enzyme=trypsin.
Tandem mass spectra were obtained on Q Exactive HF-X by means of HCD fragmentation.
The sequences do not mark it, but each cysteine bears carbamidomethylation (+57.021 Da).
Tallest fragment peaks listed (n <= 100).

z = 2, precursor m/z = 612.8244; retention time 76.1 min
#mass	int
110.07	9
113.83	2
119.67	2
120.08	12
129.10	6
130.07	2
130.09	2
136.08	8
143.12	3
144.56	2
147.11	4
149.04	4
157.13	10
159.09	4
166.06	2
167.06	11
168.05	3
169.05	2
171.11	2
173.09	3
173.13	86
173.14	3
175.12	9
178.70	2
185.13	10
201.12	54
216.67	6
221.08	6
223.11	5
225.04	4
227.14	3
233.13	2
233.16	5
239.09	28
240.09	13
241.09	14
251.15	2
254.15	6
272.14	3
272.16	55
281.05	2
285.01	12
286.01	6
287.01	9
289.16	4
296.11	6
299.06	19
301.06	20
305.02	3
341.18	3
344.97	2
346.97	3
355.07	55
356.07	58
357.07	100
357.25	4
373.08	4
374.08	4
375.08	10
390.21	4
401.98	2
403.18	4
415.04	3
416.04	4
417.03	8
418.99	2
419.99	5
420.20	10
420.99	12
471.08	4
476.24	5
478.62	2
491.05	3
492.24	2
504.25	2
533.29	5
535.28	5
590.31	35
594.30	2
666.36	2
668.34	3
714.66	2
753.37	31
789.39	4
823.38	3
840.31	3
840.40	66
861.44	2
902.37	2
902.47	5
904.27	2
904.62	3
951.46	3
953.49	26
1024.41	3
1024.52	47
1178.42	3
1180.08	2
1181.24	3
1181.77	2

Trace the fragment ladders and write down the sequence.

The precursor ion at m/z 612.8244 carries charge 2+, so its neutral mass is 1223.634 Da.

y fragments, read from the C-terminus, starting with one water and one proton (19.018):
y1 175.12: +156.10 = R
y2 289.16: +114.04 = N
y3 420.20: +131.04 = M
y4 533.29: +113.09 = L/I
y5 590.31: +57.02 = G
y6 753.37: +163.06 = Y
y7 840.40: +87.03 = S
y8 953.49: +113.09 = L/I
y9 1024.52: +71.03 = A
From the last y ion to the intact peptide (MH+): 200.12 = a gap that may be L/I + S, or T + V (this step gives no order)

b ladder as read from the N-terminus, with a proton (1.007) as the base:
b2 201.12: +200.11 = a gap that may be L/I + S, or T + V (this step gives no order)
b3 272.16: +71.04 = A

Result: <gap 200.11>ALSYGLMNR, incomplete where a mass is shown. L stands for leucine or isoleucine, which have the same mass.

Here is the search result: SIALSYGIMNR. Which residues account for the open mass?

SI accounts for the 200.11 gap (calc. 200.116).
Total: 1223.633 Da calculated, 1223.634 Da from the precursor.

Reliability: secure
What each peak is:
ion	m/z
y1	175.12
y2	289.16
y3	420.20
y4	533.29
y5	590.31
y6	753.37
y7	840.40
y8	953.49
y9	1024.52
b2	201.12
b3	272.16
y2-NH3	272.14
y3-NH3	403.18
y7-NH3	823.38
b3-H2O	254.15
a2	173.13
internal GI-CO	143.12
internal IA-CO	157.13
internal GI	171.11
internal IA	185.13
imm(Y)	136.08